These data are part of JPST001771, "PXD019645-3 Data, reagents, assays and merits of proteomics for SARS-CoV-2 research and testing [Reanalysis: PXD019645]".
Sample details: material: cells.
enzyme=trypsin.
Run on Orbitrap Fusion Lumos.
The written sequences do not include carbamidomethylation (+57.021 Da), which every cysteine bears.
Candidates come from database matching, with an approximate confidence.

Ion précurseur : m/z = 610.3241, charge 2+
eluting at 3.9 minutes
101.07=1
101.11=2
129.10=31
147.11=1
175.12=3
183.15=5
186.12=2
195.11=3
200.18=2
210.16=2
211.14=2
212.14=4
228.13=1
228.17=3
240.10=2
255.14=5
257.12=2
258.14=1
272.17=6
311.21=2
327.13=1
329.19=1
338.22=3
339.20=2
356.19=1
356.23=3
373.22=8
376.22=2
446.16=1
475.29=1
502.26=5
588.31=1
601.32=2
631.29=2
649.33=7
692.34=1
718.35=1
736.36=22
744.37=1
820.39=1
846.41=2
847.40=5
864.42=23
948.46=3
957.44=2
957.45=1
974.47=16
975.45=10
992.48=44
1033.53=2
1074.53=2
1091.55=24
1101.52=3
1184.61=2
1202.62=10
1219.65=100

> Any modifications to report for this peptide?
No modification to report.

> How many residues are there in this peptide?
10 residues.

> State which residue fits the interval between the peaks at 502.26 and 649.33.
Gap of 147.07 observed, consistent with residue mass 147.07 for phenylalanine (F).

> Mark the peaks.
| m/z | ion |
|---|---|
| 175.12 | y1+ |
| 272.17 | y2+ |
| 373.22 | y3+ |
| 502.26 | y4+ |
| 649.33 | y5+ |
| 736.36 | y6+ |
| 864.42 | y7+ |
| 992.48 | y8+ |
| 1091.55 | y9+ |
| 228.17 | b2+ |
| 356.23 | b3+ |
| 255.14 | y2-NH3+ |
| 356.19 | y3-NH3+ |
| 718.35 | y6-H2O+ |
| 846.41 | y7-H2O+ |
| 974.47 | y8-H2O+ |
| 975.45 | y8-NH3+ |
| 210.16 | b2-H2O+ |
| 211.14 | b2-NH3+ |
| 338.22 | b3-H2O+ |
| 339.20 | b3-NH3+ |
| 101.11 | a1+ |
| 200.18 | a2+ |
| 601.32 | prec-H2O++ |
| 1219.65 | prec+ |
| 228.13 | int(VQ) |
| 257.12 | int(QQ) |
| 101.07 | Q immonium |

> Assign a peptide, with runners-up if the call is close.
KVQQSFETPR - confident, 99%